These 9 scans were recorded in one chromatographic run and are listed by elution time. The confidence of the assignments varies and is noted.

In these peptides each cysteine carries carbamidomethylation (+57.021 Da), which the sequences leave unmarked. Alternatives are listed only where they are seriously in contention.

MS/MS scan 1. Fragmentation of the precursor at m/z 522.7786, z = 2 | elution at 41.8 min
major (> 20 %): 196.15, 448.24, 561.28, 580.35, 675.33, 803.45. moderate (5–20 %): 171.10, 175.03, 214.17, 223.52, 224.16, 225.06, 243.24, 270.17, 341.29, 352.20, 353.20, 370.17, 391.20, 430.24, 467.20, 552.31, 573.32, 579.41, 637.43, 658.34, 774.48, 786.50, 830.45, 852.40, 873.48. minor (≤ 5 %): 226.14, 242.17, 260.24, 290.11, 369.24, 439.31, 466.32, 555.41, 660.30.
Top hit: QLQNLGTDR [99%]
Share of listed intensity explained: 72%; Stretches of unproven order: Q1-L2
Assigned peaks: 448.24 (y4) | 580.35 (b5-NH3) | 675.33 (y6) | 803.45 (y7) | 561.28 (y5) | 175.03 (y1) | 467.20 (b4-NH3) | 353.20 (b3-NH3) | 224.16 (b2-H2O) | 852.40 (b8-H2O) | 370.17 (b3) | 430.24 (y4-H2O) | 391.20 (y3) | 579.41 (b5-H2O) | 658.34 (y6-NH3) | 214.17 (a2) | 352.20 (b3-H2O) | 637.43 (b6-NH3) | 290.11 (y2) | 466.32 (b4-H2O) | 242.17 (b2)

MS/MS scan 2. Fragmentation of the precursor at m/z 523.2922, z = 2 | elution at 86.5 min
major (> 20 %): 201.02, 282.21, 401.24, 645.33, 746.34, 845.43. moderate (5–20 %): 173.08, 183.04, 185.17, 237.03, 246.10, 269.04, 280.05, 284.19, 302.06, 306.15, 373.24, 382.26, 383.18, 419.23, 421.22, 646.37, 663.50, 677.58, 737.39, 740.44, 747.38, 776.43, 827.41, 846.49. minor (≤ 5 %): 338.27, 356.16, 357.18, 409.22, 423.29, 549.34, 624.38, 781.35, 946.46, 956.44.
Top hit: VTVTPEIMR [99%]
Share of listed intensity explained: 77%; Stretches of unproven order: P5-E6, M8-R9
Assigned peaks: 645.33 (y5) | 845.43 (y7) | 746.34 (y6) | 201.02 (b2) | 401.24 (b4) | 282.21 (b3-H2O) | 383.18 (b4-H2O) | 173.08 (a2) | 646.37 (y5 isotope) | 846.49 (y7 isotope) | 183.04 (b2-H2O) | 827.41 (y7-H2O) | 373.24 (a4) | 419.23 (y3) | 747.38 (y6 isotope) | 306.15 (y2) | 740.44 (b7) | 423.29 (y7 2+) | 946.46 (y8)

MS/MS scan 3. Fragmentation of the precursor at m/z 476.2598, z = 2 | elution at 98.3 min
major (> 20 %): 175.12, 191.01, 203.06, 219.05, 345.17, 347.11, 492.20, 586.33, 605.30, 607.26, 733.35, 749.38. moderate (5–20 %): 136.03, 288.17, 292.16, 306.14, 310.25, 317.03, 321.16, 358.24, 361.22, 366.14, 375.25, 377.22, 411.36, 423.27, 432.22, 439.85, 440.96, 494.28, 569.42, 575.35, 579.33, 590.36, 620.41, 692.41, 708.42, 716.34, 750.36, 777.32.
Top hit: AMYQLGLR [99%]
Share of listed intensity explained: 55%; Stretches of unproven order: none
Assigned peaks: 749.38 (y6) | 345.17 (y3) | 175.12 (y1) | 586.33 (y5) | 607.26 (b5) | 203.06 (b2) | 750.36 (y6 isotope) | 375.25 (y6 2+) | 366.14 (b3) | 288.17 (y2) | 494.28 (b4) | 440.96 (y7 2+) | 777.32 (b7) | 579.33 (a5) | 590.36 (b5-NH3) | 136.03 (imm Y)

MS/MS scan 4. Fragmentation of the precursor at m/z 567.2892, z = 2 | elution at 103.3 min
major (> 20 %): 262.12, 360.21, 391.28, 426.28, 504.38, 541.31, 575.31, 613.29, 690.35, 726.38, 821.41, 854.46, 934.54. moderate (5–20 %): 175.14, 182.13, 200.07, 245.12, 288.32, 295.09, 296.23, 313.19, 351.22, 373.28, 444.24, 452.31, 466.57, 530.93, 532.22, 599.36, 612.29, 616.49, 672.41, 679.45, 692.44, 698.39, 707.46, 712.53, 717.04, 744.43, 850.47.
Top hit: QALMDAIESR [99%]
Share of listed intensity explained: 84%; Stretches of unproven order: Q1-A2
Assigned peaks: 575.31 (y5) | 391.28 (y3) | 690.35 (y6) | 541.31 (b5-H2O) | 934.54 (y8) | 504.38 (y4) | 262.12 (y2) | 821.41 (y7) | 854.46 (b8-H2O) | 613.29 (b6-NH3) | 426.28 (b4-H2O) | 726.38 (b7-NH3) | 296.23 (b3-NH3) | 182.13 (b2-H2O) | 612.29 (b6-H2O) | 295.09 (b3-H2O) | 313.19 (b3) | 672.41 (y6-H2O) | 200.07 (b2) | 444.24 (b4) | 245.12 (y2-NH3) | 288.32 (y5 2+) | 373.28 (y3-H2O) | 175.14 (y1)

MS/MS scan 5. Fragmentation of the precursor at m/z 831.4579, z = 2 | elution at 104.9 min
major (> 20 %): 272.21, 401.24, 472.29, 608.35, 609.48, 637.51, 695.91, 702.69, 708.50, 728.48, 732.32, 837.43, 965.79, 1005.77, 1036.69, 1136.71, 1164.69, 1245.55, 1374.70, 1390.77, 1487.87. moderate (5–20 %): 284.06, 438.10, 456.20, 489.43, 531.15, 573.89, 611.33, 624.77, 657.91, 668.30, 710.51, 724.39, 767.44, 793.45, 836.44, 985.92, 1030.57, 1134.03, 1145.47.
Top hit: VATPEQAQEVHALLR [99%]
Share of listed intensity explained: 57%; Stretches of unproven order: V1-T3, P4-E5
Assigned peaks: 965.79 (y8) | 609.48 (y5) | 1036.69 (y9) | 695.91 (y12 2+) | 1164.69 (y10) | 708.50 (y6) | 1390.77 (y12) | 401.24 (y3) | 272.21 (b3) | 837.43 (y7) | 1374.70 (b13) | 608.35 (b6-H2O) | 1487.87 (b14) | 472.29 (y4) | 573.89 (y10-H2O 2+)

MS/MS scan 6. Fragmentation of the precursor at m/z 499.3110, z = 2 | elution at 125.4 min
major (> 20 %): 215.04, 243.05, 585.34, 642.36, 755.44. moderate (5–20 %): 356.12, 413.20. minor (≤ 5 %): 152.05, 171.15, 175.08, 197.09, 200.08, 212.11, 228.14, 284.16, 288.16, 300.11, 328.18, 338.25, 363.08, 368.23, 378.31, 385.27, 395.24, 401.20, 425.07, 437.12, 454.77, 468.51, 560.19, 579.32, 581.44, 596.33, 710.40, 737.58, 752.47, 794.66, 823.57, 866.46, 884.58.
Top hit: LELGPSLIR [99%]
Share of listed intensity explained: 90%; Stretches of unproven order: P5-S6
Assigned peaks: 755.44 (y7) | 243.05 (b2) | 642.36 (y6) | 585.34 (y5) | 215.04 (a2) | 413.20 (b4) | 356.12 (b3) | 288.16 (y2) | 175.08 (y1) | 328.18 (a3) | 385.27 (a4) | 884.58 (y8) | 378.31 (y7 2+) | 737.58 (y7-H2O) | 823.57 (b8) | 710.40 (b7) | 401.20 (y3)

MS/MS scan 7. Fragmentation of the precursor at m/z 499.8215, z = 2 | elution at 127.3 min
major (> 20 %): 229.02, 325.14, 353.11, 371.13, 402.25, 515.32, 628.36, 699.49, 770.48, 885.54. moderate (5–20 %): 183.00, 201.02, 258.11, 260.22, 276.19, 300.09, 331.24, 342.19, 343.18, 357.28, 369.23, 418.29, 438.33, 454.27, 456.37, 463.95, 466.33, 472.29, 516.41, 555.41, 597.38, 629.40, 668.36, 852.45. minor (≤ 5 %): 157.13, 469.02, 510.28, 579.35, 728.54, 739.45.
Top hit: IDAALIAAIK [99%]
Share of listed intensity explained: 80%; Stretches of unproven order: none
Assigned peaks: 770.48 (y8) | 628.36 (y6) | 515.32 (y5) | 229.02 (b2) | 699.49 (y7) | 371.13 (b4) | 402.25 (y4) | 885.54 (y9) | 353.11 (b4-H2O) | 300.09 (b3) | 201.02 (a2) | 331.24 (y3) | 258.11 (y5 2+) | 852.45 (b9) | 629.40 (y6 isotope) | 597.38 (b6) | 466.33 (b5-H2O) | 260.22 (y2) | 343.18 (a4) | 516.41 (y5 isotope) | 668.36 (b7) | 739.45 (b8) | 579.35 (b6-H2O)

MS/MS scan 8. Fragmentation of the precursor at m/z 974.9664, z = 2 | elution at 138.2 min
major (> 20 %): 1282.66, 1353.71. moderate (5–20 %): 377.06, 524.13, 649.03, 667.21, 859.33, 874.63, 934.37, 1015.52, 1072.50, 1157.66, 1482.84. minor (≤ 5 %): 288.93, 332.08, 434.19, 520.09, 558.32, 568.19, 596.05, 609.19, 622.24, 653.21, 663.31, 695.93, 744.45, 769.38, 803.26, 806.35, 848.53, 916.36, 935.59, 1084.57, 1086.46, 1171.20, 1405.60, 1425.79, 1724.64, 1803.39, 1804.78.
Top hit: FCCGAAPLGPETVEAIEK [60%]
Assigned peaks: 1282.66 (y12) | 1353.71 (y13) | 1072.50 (y10) | 859.33 (b8-H2O) | 667.21 (b6) | 1015.52 (y9) | 934.37 (b9) | 568.19 (a5) | 596.05 (b5) | 916.36 (b9-H2O)

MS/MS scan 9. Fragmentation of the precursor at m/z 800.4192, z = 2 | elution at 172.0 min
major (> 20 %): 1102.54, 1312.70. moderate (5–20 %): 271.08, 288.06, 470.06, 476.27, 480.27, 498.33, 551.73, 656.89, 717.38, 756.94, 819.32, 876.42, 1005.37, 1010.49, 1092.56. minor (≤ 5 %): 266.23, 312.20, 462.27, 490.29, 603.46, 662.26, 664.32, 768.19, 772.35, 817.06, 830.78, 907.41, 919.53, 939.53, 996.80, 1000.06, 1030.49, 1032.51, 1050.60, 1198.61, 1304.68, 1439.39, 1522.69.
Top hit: WTPLPSVEEMLAAR [90%]
Share of listed intensity explained: 64%; Stretches of unproven order: W1-T2, P3-L4, S6-V7, E8-R14
Assigned peaks: 1102.54 (y10) | 1312.70 (y12) | 498.33 (b4) | 819.32 (y7) | 271.08 (b2-NH3) | 656.89 (y12 2+) | 551.73 (y10 2+) | 1005.37 (y9) | 480.27 (b4-H2O) | 288.06 (b2) | 664.32 (b6-H2O) | 1198.61 (y11-NH3)

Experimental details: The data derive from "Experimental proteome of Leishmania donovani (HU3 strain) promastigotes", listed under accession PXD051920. Sample from Leishmania donovani. Mid-log promastigotes lysed in SDS/urea buffer; S-Trap trypsin digestion or short-run SDS-PAGE in-gel digestion with trypsin or chymotrypsin; C18 desalting; nanoLC (180 min gradient, C18) on LTQ-Orbitrap Velos Pro, top-20 DDA with dynamic exclusion. Sample details: strain: HU3; material: promastigote cells; time: mid-logarithmic growth phase; medium: RPMI with 10% fetal bovine serum and hemin. Cleaved with trypsin. The peptides were measured on LTQ Orbitrap Velos. Fragment m/z values are accurate only to about 0.5.